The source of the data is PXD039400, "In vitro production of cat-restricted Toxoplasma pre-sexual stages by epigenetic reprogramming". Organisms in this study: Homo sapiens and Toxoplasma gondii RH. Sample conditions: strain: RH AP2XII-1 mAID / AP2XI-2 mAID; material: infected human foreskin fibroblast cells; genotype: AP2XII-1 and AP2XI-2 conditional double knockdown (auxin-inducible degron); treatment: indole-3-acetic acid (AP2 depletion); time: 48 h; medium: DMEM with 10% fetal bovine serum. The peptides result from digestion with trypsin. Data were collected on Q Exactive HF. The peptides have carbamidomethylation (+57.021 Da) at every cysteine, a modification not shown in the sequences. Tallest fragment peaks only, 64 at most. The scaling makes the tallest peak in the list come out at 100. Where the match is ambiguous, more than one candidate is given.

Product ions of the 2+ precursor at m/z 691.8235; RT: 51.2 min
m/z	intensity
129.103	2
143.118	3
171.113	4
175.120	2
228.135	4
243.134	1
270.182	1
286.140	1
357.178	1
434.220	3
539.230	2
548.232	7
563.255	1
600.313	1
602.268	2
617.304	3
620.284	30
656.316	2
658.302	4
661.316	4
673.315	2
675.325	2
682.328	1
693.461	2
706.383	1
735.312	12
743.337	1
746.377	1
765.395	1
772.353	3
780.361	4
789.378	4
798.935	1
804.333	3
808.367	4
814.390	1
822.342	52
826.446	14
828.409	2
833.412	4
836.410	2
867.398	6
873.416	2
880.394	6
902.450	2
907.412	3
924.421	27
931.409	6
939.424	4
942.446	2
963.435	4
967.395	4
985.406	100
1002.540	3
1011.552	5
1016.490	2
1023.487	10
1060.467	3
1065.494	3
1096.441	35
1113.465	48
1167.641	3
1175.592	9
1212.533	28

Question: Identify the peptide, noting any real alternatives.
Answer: AVVQYSDGEQMR
Probability correct: 99%

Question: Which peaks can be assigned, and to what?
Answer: 143.118 a2; 171.113 b2; 175.120 y1; 228.135 int. VQ; 270.182 b3; 434.220 y3; 548.232 y9-H2O^2; 602.268 y5-H2O; 620.284 y5; 735.312 y6; 804.333 y7-H2O; 822.342 y7; 931.409 b9-H2O; 967.395 y8-H2O; 985.406 y8; 1060.467 b10-NH3; 1096.441 y9-NH3; 1113.465 y9; 1212.533 y10

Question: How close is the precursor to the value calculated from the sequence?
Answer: Compared with the calculated m/z (691.8221), the error amounts to +2.0 ppm.

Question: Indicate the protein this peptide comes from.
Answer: S1/P1nuclease (BN1205_091210, B6KFB6, Toxoplasma gondii), residues 186 to 197.